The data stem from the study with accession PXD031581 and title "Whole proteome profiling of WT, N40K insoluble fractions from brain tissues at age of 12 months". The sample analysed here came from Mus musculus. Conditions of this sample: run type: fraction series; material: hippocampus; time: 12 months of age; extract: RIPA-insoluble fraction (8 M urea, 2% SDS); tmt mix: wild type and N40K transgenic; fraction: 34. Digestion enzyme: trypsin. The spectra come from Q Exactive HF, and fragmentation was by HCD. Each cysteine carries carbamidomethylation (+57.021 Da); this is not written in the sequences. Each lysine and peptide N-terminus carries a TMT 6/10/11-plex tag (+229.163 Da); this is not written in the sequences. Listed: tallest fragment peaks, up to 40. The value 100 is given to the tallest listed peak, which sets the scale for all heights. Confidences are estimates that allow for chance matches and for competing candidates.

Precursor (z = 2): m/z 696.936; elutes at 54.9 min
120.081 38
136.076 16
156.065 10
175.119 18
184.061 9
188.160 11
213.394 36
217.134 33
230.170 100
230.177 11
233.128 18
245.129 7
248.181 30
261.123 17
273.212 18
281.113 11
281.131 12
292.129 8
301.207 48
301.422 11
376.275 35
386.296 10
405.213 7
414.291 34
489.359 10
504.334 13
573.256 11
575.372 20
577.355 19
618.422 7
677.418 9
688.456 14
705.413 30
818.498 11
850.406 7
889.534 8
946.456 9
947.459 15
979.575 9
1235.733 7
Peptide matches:
* ALYQLAQK - 99%
Calculated monoisotopic mass: 1391.8542 Da | Cleavages seen: 7 of 7 | Species: Mus musculus | Observed mass: 1391.857 Da
Peak identities: Y immonium = 136.076, cleaved tag = 230.170, a1 = 273.212, b1 = 301.207, y1 = 376.275, a2 = 386.296, internal LYQ = 405.213, b2 = 414.291, y2 = 504.334, y3 = 575.372, b3 = 577.355, a4 = 677.418, y4 = 688.456, b4 = 705.413, b5 = 818.498, b6 = 889.534, y6 = 979.575